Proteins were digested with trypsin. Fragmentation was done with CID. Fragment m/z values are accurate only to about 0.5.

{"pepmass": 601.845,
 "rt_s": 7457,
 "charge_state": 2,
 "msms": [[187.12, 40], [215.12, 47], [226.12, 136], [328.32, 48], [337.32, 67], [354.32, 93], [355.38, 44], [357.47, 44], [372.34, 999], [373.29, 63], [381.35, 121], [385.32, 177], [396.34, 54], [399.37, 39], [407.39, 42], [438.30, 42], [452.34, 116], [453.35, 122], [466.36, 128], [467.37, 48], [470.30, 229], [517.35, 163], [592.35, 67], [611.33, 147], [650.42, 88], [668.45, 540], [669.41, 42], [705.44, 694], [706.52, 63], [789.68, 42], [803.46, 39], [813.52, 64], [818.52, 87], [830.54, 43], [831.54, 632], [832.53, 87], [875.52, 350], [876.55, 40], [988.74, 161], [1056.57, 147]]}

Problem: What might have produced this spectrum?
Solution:
  DVLGLLGYPQK [firm]

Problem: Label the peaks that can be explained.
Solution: 187.12 a2 | 215.12 b2 | 328.32 b3 | 354.32 y3-H2O | 372.34 y3 | 373.29 y3 isotope | 385.32 b4 | 438.30 y8²⁺ | 470.30 a5 | 517.35 y4-H2O | 592.35 y5 | 611.33 b6 | 650.42 b7-H2O | 668.45 b7 | 669.41 b7 isotope | 705.44 y6 | 706.52 y6 isotope | 803.46 a8 | 813.52 b8-H2O | 818.52 y7 | 831.54 b8 | 832.53 b8 isotope | 875.52 y8 | 876.55 y8 isotope | 988.74 y9 | 1056.57 b10

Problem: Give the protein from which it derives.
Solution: Lipoprotein (Bd1804, Q6MM41, Bdellovibrio bacteriovorus), residues 115 to 125.

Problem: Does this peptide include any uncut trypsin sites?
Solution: Count: 0.

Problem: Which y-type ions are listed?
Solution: y3, y5, y6, y7, y8 and y9.

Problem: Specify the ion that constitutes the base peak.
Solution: m/z 372.34 is y3: the last 3 residues (PQK), charge 1+.